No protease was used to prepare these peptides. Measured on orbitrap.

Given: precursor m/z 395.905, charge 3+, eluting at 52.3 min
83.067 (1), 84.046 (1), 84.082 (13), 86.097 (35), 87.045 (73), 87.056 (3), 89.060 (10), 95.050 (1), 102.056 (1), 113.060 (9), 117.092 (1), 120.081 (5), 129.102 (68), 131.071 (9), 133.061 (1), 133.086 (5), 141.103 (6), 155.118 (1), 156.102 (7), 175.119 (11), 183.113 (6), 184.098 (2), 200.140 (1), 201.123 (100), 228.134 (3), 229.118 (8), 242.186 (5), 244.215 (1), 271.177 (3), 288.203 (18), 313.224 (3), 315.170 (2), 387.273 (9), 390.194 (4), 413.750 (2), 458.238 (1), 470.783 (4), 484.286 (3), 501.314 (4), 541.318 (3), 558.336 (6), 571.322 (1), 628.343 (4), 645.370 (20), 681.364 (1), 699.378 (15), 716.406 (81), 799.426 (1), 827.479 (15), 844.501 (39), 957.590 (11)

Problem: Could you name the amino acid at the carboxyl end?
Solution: It is arginine (R).

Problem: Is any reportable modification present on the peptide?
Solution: No.

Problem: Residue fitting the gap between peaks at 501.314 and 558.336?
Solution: Difference 57.022, in line with glycine (G) (residue mass 57.021).

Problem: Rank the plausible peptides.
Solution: DIIKASGNVLR
ID confidence: 0.99
Also possible: nothing close

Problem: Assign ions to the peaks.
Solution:
m/z 84.082: Imm-K-NH3
m/z 86.097: Imm-L/I
m/z 87.056: Imm-N
m/z 175.119: y1
m/z 200.140: int KA
m/z 201.123: a2
m/z 229.118: b2
m/z 242.186: int IK
m/z 271.177: y2-NH3
m/z 288.203: y2
m/z 313.224: int IKA
m/z 387.273: y3
m/z 413.750: y8-H2O^2+
m/z 470.783: y9-NH3^2+
m/z 484.286: y4-NH3
m/z 501.314: y4
m/z 558.336: y5
m/z 628.343: y6-NH3
m/z 645.370: y6
m/z 699.378: y7-NH3
m/z 716.406: y7
m/z 799.426: b8
m/z 827.479: y8-NH3
m/z 844.501: y8
m/z 957.590: y9

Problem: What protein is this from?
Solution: Protein TAMALIN (TAMALIN, Q7Z6J2), residues 173 to 183.

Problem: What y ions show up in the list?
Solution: y1, y2, y3, y4, y5, y6, y7, y8 and y9.